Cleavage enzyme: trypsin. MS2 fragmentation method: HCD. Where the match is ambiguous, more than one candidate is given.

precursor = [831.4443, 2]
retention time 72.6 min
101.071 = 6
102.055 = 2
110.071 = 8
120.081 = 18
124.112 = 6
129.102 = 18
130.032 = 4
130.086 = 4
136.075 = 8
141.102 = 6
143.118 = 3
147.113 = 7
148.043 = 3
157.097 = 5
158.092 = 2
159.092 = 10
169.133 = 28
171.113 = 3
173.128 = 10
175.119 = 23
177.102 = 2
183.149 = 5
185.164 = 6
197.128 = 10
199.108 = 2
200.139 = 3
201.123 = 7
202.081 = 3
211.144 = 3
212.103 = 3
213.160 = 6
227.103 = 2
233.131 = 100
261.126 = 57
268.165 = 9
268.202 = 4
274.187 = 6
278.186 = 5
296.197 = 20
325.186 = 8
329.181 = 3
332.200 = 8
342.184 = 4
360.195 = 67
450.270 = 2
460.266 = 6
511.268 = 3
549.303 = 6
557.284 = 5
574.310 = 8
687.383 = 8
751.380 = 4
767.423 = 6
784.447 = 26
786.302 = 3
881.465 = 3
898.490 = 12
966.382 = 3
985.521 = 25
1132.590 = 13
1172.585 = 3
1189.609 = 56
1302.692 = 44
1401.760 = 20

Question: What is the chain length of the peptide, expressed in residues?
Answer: It contains 14 residues.

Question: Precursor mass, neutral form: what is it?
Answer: Subtract 1.00728 from the m/z and multiply the result by 2: 1660.874 Da.

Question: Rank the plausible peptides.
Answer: M[Oxidation]IVLGFSNPINWVR
Assignment confidence: very strong
Also possible: nothing close

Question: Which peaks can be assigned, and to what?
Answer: 233.13 a2; 360.20 b3; 261.13 b2; 1189.61 y10; 1302.69 y11; 784.45 y6; 985.52 y8; 175.12 y1; 296.20 b3-64; 1401.76 y12; 120.08 Imm-F; 1132.59 y9; 898.49 y7; 159.09 Imm-W; 197.13 b2-64; 332.20 a3; 574.31 y4; 325.19 internal NPI; 185.16 internal IV-28; 274.19 y2; 460.27 y3; 767.42 y6-17; 213.16 internal IV; 183.15 internal PI-28; 557.28 y4-17; 342.18 b3-18; 211.14 internal PI; 171.11 internal LG; 511.27 internal PINW; 881.47 y7-17; 143.12 internal LG-28; 202.08 internal SN; 1172.59 y10-17; 212.10 internal NP; 158.09 y1-17

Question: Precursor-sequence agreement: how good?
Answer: The theoretical m/z is 831.4452, which gives an error of -1.1 ppm.

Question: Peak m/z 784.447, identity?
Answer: Ion: y6. m/z: 784.447. Corresponds to the last 6 residues (PINWVR), charge 1+.